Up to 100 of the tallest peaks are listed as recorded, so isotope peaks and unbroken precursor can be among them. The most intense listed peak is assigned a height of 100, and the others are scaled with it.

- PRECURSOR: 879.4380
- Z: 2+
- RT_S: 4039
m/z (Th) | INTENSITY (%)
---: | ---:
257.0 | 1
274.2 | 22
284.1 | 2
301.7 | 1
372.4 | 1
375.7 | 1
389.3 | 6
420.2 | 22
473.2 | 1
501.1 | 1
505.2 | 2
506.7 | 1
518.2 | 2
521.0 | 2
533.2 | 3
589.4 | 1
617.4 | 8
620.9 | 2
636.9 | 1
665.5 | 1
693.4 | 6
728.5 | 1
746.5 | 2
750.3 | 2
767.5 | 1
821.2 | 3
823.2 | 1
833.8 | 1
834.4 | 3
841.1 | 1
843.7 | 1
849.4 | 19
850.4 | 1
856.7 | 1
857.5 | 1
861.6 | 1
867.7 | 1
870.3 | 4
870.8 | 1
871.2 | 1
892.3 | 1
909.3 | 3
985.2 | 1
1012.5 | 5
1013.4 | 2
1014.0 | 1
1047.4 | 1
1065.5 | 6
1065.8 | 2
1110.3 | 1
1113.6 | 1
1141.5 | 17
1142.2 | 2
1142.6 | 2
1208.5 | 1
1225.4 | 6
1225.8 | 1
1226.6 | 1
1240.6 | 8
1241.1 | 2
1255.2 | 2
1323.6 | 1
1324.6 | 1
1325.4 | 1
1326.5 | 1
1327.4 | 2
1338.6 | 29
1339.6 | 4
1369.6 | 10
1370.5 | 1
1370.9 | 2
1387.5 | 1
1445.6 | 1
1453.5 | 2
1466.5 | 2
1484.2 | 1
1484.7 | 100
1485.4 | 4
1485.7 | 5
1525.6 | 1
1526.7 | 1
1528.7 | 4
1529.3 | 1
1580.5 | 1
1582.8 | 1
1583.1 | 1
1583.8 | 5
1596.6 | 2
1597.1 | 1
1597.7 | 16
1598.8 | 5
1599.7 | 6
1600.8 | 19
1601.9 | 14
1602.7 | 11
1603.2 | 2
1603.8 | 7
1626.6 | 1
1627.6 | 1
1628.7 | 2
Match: (+304.21)-DLC(+57.02)GVYEVEDVR, probability 0.99
PTMs: a TMTpro tag on the N-terminus and carbamidomethylation on C3
Formula: C69[13C]7H121N17[15N]2O26S
Calculated mass: 1756.8626 Da
Precursor mass error: -0.7 ppm
Matched intensity: 62%
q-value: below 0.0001
Protein: Putative DNA-binding protein (KY5_3491, A0A291Q9Y5)
Residues: 60-71
Organism: Streptomyces formicae
What each peak is:
ion	m/z
y2	274.2
y3	389.3
b1	420.2
y5	617.4
b3	693.4
b4	750.3
b5	849.4
b5 iso1	850.4
precursor-H2O++	870.3
y7	909.3
b6	1012.5
b6 iso1	1013.4
y9	1065.5
b7	1141.5
y10	1225.4
b8	1240.6
y11	1338.6
y11 iso1	1339.6
b9	1369.6
b9 iso1	1370.5
b10-H2O	1466.5
b10	1484.7
b11	1583.8

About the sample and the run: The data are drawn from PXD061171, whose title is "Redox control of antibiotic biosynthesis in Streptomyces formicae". The sample under study is from Streptomyces formicae. The digest was prepared with trypsin. The peptide ions were fragmented by CID; the mass spectrometer was Orbitrap Eclipse. Fragment tolerance: 0.5 m/z.